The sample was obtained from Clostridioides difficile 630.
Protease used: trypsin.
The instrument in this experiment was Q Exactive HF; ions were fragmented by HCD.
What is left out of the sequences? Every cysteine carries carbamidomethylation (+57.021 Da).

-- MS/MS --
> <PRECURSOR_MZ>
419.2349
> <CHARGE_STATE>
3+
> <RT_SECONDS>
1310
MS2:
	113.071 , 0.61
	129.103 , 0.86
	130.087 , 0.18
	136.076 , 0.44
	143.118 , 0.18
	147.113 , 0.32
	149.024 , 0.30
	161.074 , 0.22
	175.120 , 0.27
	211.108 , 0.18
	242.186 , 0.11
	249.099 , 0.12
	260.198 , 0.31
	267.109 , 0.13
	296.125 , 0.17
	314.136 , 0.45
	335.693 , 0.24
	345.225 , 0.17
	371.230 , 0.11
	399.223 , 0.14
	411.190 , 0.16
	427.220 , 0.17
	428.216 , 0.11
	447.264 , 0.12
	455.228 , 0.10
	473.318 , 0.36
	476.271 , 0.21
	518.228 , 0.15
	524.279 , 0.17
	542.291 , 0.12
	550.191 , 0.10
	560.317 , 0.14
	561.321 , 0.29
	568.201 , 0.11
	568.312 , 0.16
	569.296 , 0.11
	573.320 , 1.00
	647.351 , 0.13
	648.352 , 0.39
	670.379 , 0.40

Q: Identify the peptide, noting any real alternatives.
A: LKENTPPSEIK
Confidence: 99%

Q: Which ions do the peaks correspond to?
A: y1 +K (147.113), y2 +I (260.198), y4 +SE (476.271), y5 +P (573.320), y6 +P (670.379), y6²⁺ (335.693), b2 +LK (242.186), b3 +E (371.230), y1-H2O (129.103), y1-NH3 (130.087), b5-H2O (568.312), b5-NH3 (569.296), int(PSE-H2O) (296.125), int(PSE) (314.136), int(PPSE) (411.190), int(PSEI) (427.220)

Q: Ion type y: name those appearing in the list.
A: y1, y2, y4, y5 and y6.